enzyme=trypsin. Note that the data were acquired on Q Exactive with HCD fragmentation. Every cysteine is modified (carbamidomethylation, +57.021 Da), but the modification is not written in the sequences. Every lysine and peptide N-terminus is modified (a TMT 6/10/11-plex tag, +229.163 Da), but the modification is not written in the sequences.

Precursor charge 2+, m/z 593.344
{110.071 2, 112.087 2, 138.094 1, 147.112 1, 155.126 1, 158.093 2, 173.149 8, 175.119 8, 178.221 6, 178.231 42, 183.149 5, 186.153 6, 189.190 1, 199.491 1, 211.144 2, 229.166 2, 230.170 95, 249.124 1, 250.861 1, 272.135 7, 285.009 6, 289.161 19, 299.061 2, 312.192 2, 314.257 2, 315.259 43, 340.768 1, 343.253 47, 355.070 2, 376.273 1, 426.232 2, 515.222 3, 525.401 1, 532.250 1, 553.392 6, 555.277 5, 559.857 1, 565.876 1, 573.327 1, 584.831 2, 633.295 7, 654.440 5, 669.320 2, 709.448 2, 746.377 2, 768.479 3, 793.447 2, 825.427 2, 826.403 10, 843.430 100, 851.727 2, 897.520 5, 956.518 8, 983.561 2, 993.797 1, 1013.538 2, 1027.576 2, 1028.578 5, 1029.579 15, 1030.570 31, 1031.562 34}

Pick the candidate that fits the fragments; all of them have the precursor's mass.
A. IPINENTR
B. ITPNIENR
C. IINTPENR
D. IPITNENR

(D)
Number of matched b and y ions: 6 for A, 6 for B, 6 for C and 11 for D.

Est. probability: 0.99
Fragment matches: {"imm. R-17": 112.09, "y1-17": 158.09, "y1": 175.12, "internal-PI-28": 183.15, "internal-PI": 211.14, "cleaved tag": 230.17, "y2-17": 272.14, "y2": 289.16, "internal-PIT": 312.19, "a1": 315.26, "b1": 343.25, "internal-PITN": 426.23, "y4-17": 515.22, "a3": 525.40, "y4": 532.25, "b3": 553.39, "internal-PITNE": 555.28, "precursor-17(2+)": 584.83, "y5": 633.30, "b4": 654.44, "internal-PITNEN": 669.32, "y6": 746.38, "b5": 768.48, "y7-18": 825.43, "y7-17": 826.40, "y7": 843.43, "b6": 897.52}